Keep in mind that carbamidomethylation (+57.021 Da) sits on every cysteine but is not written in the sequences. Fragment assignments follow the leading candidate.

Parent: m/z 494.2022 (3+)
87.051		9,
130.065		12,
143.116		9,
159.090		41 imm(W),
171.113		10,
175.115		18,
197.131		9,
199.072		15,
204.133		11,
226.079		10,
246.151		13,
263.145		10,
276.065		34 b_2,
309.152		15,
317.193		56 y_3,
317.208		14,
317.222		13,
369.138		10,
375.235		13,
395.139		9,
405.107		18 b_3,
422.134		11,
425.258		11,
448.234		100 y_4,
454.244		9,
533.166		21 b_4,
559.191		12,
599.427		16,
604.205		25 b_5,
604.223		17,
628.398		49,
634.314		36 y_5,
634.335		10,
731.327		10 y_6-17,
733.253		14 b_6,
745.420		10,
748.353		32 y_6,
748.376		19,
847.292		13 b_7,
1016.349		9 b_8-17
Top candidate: DCEQAENWMAAR (secure, 99%)
Theoretical neutral mass: 1479.5871 Da; Precursor mass error: -1.6 ppm; Intensity explained: 53%

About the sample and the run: The biological source of the sample is Homo sapiens. Recorded for this sample: material: induced pluripotent stem cells; strain: 32R1-P32. Enzymatic digestion was performed using trypsin. MS/MS acquired on TripleTOF 5600.